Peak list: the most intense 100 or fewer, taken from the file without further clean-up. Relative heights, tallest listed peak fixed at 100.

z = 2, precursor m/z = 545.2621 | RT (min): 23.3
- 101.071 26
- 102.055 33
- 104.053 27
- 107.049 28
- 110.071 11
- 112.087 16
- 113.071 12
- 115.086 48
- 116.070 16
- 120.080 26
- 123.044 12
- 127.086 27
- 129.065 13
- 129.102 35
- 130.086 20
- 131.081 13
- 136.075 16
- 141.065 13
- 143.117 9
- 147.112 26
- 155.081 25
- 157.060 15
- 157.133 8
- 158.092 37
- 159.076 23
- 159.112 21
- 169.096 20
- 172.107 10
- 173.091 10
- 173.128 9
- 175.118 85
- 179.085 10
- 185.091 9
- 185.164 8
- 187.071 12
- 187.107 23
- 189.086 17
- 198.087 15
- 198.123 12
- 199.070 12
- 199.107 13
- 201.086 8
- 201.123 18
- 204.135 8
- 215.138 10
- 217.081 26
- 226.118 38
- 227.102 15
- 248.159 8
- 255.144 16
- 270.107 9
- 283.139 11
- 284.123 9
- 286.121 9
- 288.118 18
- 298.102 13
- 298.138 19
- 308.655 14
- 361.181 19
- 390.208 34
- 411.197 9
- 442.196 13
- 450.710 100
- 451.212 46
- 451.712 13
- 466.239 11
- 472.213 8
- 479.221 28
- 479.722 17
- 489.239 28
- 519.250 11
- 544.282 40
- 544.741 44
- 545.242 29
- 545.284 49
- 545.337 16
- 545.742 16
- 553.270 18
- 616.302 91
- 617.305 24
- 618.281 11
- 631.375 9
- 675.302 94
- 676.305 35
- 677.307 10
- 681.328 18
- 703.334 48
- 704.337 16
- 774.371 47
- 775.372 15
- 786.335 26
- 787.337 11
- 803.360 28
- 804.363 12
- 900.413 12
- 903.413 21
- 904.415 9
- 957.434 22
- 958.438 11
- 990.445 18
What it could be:
1) VSEASPEGSAR, very high
Formula: C43H72N14O19
Mass error: -0.2 ppm
Intensity explained: 29%
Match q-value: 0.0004
Source protein: Fibronectin type III domain containing protein (Bm4801, A0A4E9F3V9)
Organism: Brugia malayi
Peak identities:
175.118 y1 +R
390.208 y4 +GSA
519.250 y5 +E
616.302 y6 +P
308.655 y6++
703.334 y7 +S
774.371 y8 +A
903.413 y9 +E
990.445 y10 +S
187.107 b2 +VS
158.092 y1-NH3
169.096 b2-H2O
298.138 b3-H2O
159.112 a2
270.107 int. SEA-H2O
284.123 int. PEG
288.118 int. SEA
102.055 immonium E
112.087 immonium R-NH3
617.305 y6 isotope
704.337 y7 isotope
775.372 y8 isotope
904.415 y9 isotope
Probably mixed in: MGPQGEQGER (2+), giving b3 286.121, y3 361.181, y4 489.239, y5 618.281, y6 675.302, y7 803.360, y8 900.413, y9 957.434

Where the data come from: organism=Brugia malayi. Digestion was done with trypsin. Acquisition: HCD on Q Exactive.